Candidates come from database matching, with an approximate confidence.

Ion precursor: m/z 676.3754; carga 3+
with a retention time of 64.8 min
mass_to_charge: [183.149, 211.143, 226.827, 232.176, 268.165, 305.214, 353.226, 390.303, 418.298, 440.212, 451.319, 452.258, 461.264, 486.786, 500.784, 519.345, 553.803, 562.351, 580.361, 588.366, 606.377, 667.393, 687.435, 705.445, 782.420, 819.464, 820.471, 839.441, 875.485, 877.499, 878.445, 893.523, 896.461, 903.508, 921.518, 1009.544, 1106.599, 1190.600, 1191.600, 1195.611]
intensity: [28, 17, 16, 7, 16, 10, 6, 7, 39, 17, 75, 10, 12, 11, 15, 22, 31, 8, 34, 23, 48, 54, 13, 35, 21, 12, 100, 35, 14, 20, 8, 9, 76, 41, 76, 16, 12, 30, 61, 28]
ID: (tmtpro)-ITSVDTPLGGDSEK(tmtpro) (near certain, 99%)
Elemental formula: C75[13C]14H149N17[15N]4O31 | Calculated monoisotopic mass: 2026.1079 Da | Matched intensity: 78% | Backbone bonds with an ion: 13 of 13 | Observed mass: 2026.104 Da
Fragment assignments: 183.149 int(PL-CO), 211.143 int(PL), 268.165 int(PLG), 305.214 intact tag, 390.303 a1+, 418.298 b1+, 440.212 int(PLGGD), 451.319 y1+, 519.345 b2+, 553.803 y8++, 562.351 y2-H2O+, 580.361 y2+, 588.366 b3-H2O+, 606.377 b3+, 667.393 y3+, 687.435 b4-H2O+, 705.445 b4+, 782.420 y4+, 820.471 b5+, 839.441 y5+, 878.445 y6-H2O+, 893.523 a6+, 896.461 y6+, 903.508 b6-H2O+, 921.518 b6+, 1009.544 y7+, 1106.599 y8+

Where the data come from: Digestion of the proteins employed trypsin. Instrument: Orbitrap Fusion Lumos.